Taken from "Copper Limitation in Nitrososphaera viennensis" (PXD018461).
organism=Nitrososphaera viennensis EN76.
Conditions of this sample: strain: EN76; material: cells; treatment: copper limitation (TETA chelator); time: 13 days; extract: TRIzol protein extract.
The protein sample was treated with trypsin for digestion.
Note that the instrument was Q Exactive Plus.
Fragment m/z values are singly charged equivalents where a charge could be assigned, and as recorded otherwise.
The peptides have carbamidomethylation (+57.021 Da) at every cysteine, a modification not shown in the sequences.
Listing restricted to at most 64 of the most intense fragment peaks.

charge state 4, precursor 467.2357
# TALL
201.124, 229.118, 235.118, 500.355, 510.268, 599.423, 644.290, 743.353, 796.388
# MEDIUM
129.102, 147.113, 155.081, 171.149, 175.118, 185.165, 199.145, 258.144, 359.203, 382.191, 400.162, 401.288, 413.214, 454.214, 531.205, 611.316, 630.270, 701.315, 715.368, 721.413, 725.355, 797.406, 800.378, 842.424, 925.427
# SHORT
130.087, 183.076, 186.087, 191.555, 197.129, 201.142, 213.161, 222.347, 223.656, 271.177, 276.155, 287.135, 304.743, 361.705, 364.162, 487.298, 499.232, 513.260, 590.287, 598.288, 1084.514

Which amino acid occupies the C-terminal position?
K = lysine.

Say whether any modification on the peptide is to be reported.
No modification to report.

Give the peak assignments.
147.11  y1
276.16  y2
413.21  y3
510.27  y4
611.32  y5
725.36  y6
796.39  y7
925.43  y8
382.19  b3
644.29  b5
743.35  b6
842.42  b7
129.10  y1-H2O
130.09  y1-NH3
258.14  y2-H2O
454.21  y8-H2O(2+)
171.15  int(VV-CO)
186.09  int(AN)
199.15  int(VV)
201.12  int(VE-CO)
229.12  int(VE)
235.12  int(PH)
287.14  int(ANT)
364.16  int(PHE)
400.16  int(HFD)
499.23  int(HFDV)
531.21  int(MHFD)

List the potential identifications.
1. IMHFDVVVEANTPHEK (secure)